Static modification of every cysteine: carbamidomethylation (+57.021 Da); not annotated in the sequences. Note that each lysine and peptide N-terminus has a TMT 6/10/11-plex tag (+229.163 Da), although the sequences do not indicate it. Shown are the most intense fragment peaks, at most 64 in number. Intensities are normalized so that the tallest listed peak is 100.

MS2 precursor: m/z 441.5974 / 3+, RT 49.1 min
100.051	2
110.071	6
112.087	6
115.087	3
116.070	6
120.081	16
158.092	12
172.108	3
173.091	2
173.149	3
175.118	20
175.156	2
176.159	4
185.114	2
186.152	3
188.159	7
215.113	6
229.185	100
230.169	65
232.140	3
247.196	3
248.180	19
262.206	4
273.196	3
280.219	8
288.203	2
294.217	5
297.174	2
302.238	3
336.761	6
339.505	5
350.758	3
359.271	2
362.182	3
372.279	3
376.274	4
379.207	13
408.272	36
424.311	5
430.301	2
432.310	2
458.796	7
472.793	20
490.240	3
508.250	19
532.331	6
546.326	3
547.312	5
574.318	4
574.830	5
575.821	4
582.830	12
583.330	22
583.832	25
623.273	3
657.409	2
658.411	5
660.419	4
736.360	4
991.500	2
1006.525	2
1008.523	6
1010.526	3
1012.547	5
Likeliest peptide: KLDEFGR (confidence 99%)
Modifications: only the fixed ones
Theoretical neutral mass: 1321.7760 Da
Precursor error: -4.2 ppm
Explained intensity: 42%
Source protein: Sarcoplasmic/endoplasmic reticulum calcium ATPase 3 (Atp2a3, Q64518)
Order not fixed by the main ion series: none
Peaks accounted for:
100.051	2 "?"
110.071	6 "?"
112.087	6 "R-NH3 immonium"
115.087	3 "?"
116.070	6 "?"
120.081	16 "F immonium"
158.092	12 "y1-NH3"
172.108	3 "?"
173.091	2 "?"
173.149	3 "?"
175.118	20 "y1"
175.156	2 "?"
176.159	4 "?"
185.114	2 "?"
186.152	3 "?"
188.159	7 "?"
215.113	6 "y2-NH3"
229.185	100 "?"
230.169	65 "cleaved tag"
232.140	3 "y2"
247.196	3 "?"
248.180	19 "?"
262.206	4 "?"
273.196	3 "?"
280.219	8 "?"
288.203	2 "?"
294.217	5 "b1++"
297.174	2 "?"
302.238	3 "?"
336.761	6 "?"
339.505	5 "?"
350.758	3 "b2++"
359.271	2 "?"
362.182	3 "y3-NH3"
372.279	3 "?"
376.274	4 "?"
379.207	13 "y3"
408.272	36 "b3++"
424.311	5 "?"
430.301	2 "?"
432.310	2 "?"
458.796	7 "?"
472.793	20 "b4++"
490.240	3 "y4-H2O"
508.250	19 "y4"
532.331	6 "?"
546.326	3 "b5++"
547.312	5 "?"
574.318	4 "?"
574.830	5 "?"
575.821	4 "?"
582.830	12 "?"
583.330	22 "?"
583.832	25 "?"
623.273	3 "y5"
657.409	2 "?"
658.411	5 "?"
660.419	4 "?"
736.360	4 "y6"
991.500	2 "?"
1006.525	2 "?"
1008.523	6 "?"
1010.526	3 "?"
1012.547	5 "?"

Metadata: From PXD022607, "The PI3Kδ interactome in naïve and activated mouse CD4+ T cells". Taxonomy: Mus musculus. Sample conditions: material: CD4+ T cell blasts; extract: streptavidin affinity purification; mixed: p110δ-AviTag vs control pull-down, unstimulated vs TCR-stimulated. Protease used: trypsin. The mass spectrometer used was Q Exactive Plus, with HCD as the fragmentation method.